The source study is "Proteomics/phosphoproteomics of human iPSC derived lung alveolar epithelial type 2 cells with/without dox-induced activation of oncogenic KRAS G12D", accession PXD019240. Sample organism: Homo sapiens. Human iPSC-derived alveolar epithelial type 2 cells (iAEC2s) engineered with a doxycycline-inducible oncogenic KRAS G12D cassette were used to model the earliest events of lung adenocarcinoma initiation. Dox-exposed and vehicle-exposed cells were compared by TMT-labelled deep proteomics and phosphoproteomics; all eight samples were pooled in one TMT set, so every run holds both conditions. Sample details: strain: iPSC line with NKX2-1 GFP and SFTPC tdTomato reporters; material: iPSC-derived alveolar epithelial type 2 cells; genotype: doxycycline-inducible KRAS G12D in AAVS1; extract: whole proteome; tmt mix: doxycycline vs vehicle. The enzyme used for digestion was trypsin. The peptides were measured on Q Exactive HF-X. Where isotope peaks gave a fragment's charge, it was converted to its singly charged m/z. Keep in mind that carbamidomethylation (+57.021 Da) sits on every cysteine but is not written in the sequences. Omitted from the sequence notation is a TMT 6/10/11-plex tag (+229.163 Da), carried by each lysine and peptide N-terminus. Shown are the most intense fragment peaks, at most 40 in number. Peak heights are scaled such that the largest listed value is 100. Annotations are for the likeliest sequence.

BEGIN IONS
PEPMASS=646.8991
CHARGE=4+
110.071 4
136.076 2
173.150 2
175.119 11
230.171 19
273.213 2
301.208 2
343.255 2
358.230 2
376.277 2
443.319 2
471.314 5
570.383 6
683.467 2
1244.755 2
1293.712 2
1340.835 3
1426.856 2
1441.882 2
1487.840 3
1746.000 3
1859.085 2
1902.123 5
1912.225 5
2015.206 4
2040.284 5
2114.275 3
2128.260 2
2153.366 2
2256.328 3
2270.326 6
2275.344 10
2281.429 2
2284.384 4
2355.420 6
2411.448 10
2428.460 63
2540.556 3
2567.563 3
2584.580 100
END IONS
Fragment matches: y(1) (175.119); cleaved tag (230.171); a(1) (273.213); b(1) (301.208); b(2) (358.230); a(3) (443.319); b(3) (471.314); b(4) (570.383); b(5) (683.467); y(8) (1244.755); b(10) (1340.835); b(11) (1441.882); y(11) (1487.840); y(13) (1902.123); b(13) (1912.225); y(14) (2015.206); b(14) (2040.284); y(15) (2114.275); b(15) (2153.366); b(16) (2281.429); y(17) (2284.384); parent (2584.580)
Putative IDs:
#1 AGLVIGKGGETIKQLQER (prob. 0.99)
Mods: only the fixed ones; Elemental formula: C106[13C]12H205N28[15N]3O32; Calculated monoisotopic mass: 2583.5681 Da; Order not fixed by the main ion series: G6-K7, G8-E10, I12-K13